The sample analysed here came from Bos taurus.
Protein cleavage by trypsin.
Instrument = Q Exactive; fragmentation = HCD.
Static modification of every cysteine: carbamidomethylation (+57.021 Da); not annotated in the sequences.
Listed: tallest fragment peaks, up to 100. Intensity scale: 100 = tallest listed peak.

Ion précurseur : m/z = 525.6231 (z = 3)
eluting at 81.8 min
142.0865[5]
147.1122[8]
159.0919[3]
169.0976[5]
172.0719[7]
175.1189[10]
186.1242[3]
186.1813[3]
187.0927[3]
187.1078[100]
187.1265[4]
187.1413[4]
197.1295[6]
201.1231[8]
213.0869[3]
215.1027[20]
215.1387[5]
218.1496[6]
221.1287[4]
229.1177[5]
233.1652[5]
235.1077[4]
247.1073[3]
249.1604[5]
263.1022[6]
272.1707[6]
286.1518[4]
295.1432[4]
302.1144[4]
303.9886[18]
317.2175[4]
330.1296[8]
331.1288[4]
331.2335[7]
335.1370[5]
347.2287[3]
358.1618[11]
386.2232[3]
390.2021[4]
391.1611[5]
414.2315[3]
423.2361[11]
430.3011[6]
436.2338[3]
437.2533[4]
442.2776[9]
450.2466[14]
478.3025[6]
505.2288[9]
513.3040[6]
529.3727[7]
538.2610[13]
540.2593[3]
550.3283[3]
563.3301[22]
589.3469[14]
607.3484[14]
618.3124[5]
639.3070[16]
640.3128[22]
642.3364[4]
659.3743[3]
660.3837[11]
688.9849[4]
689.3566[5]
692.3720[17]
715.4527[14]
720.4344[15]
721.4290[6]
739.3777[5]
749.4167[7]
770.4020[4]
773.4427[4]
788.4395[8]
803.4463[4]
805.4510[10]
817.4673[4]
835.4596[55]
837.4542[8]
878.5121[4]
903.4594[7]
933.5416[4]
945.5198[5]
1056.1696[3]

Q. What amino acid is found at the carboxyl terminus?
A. Residue: arginine (R).

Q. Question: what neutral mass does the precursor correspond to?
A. Result 1573.847 Da; calc: (m/z − 1.00728) × 3.

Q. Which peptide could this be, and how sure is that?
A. LTAQVEQLELFQR
Est. probability: 0.99

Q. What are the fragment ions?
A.
ion	m/z
y1 +R	175.1189
y3 +FQ	450.2466
y4 +L	563.3301
y5 +E	692.3720
y6 +L	805.4510
b2 +LT	215.1387
b4 +AQ	414.2315
b5 +V	513.3040
b6 +E	642.3364
b7 +Q	770.4020
y2-NH3	286.1518
y6-NH3	788.4395
b2-H2O	197.1295
a2	187.1413
Likely interfering peptide: DVDLEFLAK (2+), giving y1 147.1122, b2 215.1027, y2 218.1496, b3 330.1296, y3 331.2335, y4 478.3025, y5 607.3484, y7 835.4596